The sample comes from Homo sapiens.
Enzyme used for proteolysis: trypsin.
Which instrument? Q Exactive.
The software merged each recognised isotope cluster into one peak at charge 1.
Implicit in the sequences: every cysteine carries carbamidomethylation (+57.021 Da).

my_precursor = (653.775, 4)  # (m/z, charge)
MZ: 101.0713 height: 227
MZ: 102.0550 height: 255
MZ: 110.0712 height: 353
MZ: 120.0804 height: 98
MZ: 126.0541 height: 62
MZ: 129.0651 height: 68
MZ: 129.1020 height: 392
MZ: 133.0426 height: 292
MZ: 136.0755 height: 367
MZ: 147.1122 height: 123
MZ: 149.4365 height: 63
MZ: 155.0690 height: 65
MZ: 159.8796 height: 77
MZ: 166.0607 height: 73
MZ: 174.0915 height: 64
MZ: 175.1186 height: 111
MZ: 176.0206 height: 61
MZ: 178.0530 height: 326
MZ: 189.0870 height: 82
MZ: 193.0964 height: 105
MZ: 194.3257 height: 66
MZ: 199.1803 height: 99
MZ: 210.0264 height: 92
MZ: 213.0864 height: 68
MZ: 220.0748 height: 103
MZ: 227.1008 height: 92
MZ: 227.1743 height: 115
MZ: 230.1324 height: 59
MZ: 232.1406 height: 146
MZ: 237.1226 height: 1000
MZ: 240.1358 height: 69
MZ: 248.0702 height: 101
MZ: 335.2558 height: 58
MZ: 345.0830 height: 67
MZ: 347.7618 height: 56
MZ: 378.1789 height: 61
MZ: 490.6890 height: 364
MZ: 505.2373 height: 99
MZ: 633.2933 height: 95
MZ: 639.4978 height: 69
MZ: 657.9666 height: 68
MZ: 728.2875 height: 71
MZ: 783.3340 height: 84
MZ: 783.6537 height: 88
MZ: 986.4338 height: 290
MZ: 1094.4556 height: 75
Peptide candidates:
  TYCSEPEKVDKDNEDFQESNR + a sodium ion in place of a proton (+21.982 Da) (site open) (possible)
Measured neutral mass: 2611.071 Da
Fragment annotation:
- Imm-Q, 101.0713
- Imm-E, 102.0550
- Imm-F, 120.0804
- Imm-C(cam), 133.0426
- Imm-Y, 136.0755
- y1, 175.1186
- a2, 237.1226
- y4, 505.2373
- y5, 633.2933
- y16(3+), 657.9666
- y19(3+), 783.3340
- y16(2+), 986.4338
- y18(2+), 1094.4556